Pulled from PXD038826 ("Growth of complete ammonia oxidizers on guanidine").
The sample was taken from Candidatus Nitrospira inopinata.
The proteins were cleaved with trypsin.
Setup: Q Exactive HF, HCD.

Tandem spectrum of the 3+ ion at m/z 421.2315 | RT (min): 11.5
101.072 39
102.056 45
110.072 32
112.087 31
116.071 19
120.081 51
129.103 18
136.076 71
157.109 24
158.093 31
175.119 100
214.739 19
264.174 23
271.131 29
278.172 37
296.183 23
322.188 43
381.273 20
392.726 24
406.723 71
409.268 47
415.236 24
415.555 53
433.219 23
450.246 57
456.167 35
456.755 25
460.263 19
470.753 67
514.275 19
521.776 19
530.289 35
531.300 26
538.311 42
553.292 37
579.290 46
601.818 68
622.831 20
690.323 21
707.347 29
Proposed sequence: RRLEQEQFR
Assignment confidence: very high
Mods: none | Calculated monoisotopic mass: 1260.6687 Da | Precursor mass error: +3.1 ppm | Share of listed intensity explained: 63% | Cleavages seen: 7 of 8 | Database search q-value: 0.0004 | Species: Candidatus Nitrospira | Measured neutral mass: 1260.673 Da
Assignments: 175.12 y1 | 322.19 y2 | 450.25 y3 | 579.29 y4 | 707.35 y5 | 553.29 y8++ | 157.11 b2++ | 278.17 b4++ | 406.72 b6++ | 470.75 b7++ | 158.09 y1-NH3 | 433.22 y3-NH3 | 690.32 y5-NH3 | 296.18 b2-NH3 | 409.27 b3-NH3 | 538.31 b4-NH3 | 415.56 precursor-NH3+++ | 101.07 imm Q | 102.06 imm E | 112.09 imm R-NH3 | 120.08 imm F